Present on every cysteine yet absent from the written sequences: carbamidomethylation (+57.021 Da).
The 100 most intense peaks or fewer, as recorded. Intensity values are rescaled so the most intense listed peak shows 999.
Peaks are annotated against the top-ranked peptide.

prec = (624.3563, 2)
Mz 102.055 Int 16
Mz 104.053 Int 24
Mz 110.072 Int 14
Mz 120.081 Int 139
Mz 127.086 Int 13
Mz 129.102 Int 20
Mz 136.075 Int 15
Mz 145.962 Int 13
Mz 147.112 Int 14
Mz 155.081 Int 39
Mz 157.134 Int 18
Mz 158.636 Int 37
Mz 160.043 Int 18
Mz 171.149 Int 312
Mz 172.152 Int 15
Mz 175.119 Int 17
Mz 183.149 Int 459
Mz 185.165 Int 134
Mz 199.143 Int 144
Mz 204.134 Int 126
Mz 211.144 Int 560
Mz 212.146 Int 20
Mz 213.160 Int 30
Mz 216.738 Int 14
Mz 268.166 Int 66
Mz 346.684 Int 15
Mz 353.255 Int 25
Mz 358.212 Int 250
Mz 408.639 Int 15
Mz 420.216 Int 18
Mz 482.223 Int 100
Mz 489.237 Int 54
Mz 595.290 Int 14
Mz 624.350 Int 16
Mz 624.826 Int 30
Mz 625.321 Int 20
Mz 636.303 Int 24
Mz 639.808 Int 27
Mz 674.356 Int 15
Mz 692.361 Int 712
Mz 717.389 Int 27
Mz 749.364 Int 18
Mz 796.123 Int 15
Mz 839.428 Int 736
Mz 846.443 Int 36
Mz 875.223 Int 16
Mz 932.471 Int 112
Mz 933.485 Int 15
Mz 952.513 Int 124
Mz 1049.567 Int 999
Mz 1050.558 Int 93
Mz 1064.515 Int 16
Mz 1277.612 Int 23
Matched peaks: 147.112 y1 +K | 204.134 y2 +G | 482.223 y4 +YD | 692.361 y6 +PI | 346.684 y6^2 | 839.428 y7 +F | 420.216 y7^2 | 952.513 y8 +L | 1049.567 y9 +P | 199.143 b2 +VV | 129.102 y1-H2O | 674.356 y6-H2O | 171.149 a2 | 624.350 parent^2 | 183.149 internal-PL-CO | 211.144 internal-PL | 358.212 internal-PLF | 489.237 internal-PIYD | 120.081 imm F | 136.075 imm Y | 172.152 a2 isotope | 212.146 internal-PL isotope
Sequences that fit:
#1 VVPLFPIYDGK, 99%
Mods: none; Monoisotopic mass: 1246.6962 Da; Share of listed intensity explained: 83%; Backbone bonds with an ion: 7 of 10; Protein's organism: Escherichia coli; Order not shown by the fragments: P6-I7, Y8-D9

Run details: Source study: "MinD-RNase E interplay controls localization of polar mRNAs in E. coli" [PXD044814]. Material from Escherichia coli was analysed. The sample: strain: chi1488 (minicell-producing); material: minicells (cell poles); extract: anti-GFP pull-down of MS2-GFP-bound RNA, on-bead tryptic digest. Proteins were cut into peptides with trypsin. Data were collected on Q Exactive Plus. Charge deconvolution was applied to those fragments whose charge was readable.